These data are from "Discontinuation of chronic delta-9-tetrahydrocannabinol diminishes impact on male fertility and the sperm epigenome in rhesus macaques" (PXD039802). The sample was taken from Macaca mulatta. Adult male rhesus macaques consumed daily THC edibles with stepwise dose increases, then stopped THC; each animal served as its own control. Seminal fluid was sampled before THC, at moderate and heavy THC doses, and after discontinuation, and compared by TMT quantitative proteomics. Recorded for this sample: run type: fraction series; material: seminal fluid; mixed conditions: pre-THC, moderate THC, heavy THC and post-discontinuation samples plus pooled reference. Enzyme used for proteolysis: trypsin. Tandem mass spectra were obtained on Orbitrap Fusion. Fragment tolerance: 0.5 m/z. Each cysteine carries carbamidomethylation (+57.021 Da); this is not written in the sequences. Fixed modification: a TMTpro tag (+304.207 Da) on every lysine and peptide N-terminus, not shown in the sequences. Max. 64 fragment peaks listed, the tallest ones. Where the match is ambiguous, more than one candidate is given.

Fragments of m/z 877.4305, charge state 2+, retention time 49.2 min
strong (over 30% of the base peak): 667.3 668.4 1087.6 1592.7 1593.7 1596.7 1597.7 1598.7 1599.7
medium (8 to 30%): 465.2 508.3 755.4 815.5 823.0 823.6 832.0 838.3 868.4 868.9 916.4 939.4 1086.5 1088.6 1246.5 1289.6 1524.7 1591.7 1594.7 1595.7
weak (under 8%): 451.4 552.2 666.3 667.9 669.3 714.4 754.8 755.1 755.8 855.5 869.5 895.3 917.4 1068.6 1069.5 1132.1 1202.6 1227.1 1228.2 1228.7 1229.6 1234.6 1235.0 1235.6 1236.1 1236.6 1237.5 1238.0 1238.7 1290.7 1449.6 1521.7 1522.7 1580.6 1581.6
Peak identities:
  451.4 y1
  508.3 y2
  668.4 y3
  815.5 y4
  916.4 y5
  1087.6 y7
  1202.6 y8
  1289.6 y9
  465.2 b1
  552.2 b2
  667.3 b3
  838.3 b5
  939.4 b6
  1086.5 b7
  1246.5 b8
  1068.6 b7-H2O
  1229.6 b8-NH3
  868.4 precursor-H2O^2
  669.3 y3 M+1
  917.4 y5 M+1
  1088.6 y7 M+1
  1290.7 y9 M+1
Proposed sequence: CSDGNTFCGK
Certainty: high, 99%
Molecular formula: C60[13C]14H118N16[15N]4O24S2 | Monoisotopic mass: 1752.8420 Da | Precursor mass error: +2.5 ppm | Share of listed intensity explained: 44% | Bond coverage: 8 of 9 | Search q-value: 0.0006 | Taxon: Macaca mulatta